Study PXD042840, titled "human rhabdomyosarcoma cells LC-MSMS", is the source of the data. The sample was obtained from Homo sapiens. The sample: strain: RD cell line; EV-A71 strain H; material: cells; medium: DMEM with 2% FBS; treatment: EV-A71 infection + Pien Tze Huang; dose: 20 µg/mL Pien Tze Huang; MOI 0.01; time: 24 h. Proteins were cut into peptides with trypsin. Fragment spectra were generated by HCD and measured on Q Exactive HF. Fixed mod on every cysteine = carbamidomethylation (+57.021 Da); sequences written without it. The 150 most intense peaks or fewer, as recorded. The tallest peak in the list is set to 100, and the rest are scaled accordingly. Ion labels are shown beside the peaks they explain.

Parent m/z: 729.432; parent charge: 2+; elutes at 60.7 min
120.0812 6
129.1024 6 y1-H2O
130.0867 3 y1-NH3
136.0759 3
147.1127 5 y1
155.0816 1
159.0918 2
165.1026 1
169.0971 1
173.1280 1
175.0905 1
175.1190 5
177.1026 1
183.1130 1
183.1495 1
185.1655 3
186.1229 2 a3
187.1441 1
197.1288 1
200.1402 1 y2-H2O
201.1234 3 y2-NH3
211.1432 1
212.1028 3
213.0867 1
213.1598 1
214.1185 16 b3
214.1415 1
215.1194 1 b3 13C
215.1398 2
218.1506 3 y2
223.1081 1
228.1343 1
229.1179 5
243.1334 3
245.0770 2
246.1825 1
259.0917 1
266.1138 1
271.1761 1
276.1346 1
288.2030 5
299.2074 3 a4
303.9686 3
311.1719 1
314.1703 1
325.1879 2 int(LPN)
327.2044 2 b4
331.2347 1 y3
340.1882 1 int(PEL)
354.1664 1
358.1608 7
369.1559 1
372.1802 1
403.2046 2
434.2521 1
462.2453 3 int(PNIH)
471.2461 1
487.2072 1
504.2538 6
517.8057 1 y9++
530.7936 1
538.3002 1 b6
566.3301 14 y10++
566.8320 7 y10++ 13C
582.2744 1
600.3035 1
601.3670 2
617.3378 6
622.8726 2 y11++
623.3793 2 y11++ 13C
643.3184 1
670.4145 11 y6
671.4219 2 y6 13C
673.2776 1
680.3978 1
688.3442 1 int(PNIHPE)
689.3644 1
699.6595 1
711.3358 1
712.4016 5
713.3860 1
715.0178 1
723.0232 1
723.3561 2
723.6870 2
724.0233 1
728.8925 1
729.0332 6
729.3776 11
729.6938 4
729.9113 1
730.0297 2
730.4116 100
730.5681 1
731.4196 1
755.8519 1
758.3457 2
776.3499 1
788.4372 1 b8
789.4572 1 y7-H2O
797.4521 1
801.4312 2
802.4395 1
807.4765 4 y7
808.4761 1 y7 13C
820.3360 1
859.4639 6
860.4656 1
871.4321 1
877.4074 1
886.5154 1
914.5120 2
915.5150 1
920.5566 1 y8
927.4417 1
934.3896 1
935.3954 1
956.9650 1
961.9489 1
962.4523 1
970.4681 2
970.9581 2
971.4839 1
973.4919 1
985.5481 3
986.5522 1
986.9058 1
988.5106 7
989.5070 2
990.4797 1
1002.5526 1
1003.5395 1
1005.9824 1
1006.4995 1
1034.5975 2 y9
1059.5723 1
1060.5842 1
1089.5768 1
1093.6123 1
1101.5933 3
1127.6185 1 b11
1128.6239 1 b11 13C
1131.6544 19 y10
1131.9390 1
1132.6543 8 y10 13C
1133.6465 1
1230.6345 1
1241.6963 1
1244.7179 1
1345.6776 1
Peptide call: GGVLPNIHPELLAK
Confidence: 99%
Close rivals: none
Modifications: none
Share of listed intensity explained: 31%
Cleavages seen: 9 of 13
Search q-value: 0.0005
Taxon: Homo sapiens